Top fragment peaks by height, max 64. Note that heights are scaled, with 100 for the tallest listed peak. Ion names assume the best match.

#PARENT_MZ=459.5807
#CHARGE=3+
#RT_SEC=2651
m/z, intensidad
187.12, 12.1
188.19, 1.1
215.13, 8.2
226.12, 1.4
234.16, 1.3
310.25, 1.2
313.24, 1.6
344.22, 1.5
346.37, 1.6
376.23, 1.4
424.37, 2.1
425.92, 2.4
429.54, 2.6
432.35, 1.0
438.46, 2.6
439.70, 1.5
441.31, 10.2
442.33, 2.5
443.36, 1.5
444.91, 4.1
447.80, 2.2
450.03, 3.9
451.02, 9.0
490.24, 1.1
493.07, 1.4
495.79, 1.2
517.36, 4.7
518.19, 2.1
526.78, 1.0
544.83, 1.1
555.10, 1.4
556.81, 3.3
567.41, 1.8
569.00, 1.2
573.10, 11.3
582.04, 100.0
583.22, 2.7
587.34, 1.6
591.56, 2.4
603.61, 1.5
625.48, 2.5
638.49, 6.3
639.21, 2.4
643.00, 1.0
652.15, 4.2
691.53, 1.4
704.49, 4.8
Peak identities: y9^2 (517.36) | y10^2 +E (582.04) | y11^2 +L (638.49) | b2 +TL (215.13) | b4-H2O (441.31) | a2 (187.12) | y10-H2O^2 or y10-NH3^2 (573.10) | b4-H2O 13C (442.33)
Match: TLEDQVSELKSK (99%)
Modifications: none | Calculated monoisotopic mass: 1375.7195 Da | Explained intensity: 65% | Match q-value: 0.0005 | Stretches of unproven order: D4-K12

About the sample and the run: The sample comes from Mus musculus. Experimental condition: strain: C57BL/6J; material: soleus muscle; treatment: hypergravity. Proteolysis was carried out with trypsin. Run on LTQ Orbitrap Elite. Fragment tolerance: 0.5 m/z.